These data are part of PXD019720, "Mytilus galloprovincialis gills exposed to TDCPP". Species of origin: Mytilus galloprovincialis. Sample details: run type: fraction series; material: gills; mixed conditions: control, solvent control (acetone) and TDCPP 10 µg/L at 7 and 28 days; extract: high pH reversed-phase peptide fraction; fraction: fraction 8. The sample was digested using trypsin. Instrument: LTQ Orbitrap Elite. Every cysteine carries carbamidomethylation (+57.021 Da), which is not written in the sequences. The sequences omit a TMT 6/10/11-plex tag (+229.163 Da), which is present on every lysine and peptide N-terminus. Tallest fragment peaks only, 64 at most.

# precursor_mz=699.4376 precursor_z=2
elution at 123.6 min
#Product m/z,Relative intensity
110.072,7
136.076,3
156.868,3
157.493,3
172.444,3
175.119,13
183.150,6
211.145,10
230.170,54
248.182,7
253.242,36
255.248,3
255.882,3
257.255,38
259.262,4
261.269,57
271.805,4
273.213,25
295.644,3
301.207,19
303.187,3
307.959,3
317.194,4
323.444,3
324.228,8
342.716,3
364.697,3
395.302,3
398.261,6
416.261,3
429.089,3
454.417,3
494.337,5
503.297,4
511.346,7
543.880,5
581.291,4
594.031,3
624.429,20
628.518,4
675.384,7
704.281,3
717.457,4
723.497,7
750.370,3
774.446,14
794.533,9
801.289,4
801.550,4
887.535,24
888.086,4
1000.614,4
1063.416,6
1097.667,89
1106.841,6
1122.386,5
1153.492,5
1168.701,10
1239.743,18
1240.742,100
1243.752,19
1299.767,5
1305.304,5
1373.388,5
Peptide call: APILVATSVAAR (very strong, 99%)
PTMs: only the fixed ones; Calculated mass: 1396.8605 Da; Intensity explained: 43%; Cleavages seen: 10 of 11; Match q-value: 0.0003; Measured neutral mass: 1396.861 Da; Order not fixed by the main ion series: none
Interpreted peaks: y1 175.119, y3 317.194, y4 416.261, y5 503.297, y7 675.384, y8 774.446, y9 887.535, y10 1000.614, y11 1097.667, b1 301.207, b2 398.261, b3 511.346, b4 624.429, b5 723.497, b6 794.533, a1 273.213, int(PIL) 324.228, int(PILVA) 494.337, cleaved tag 230.170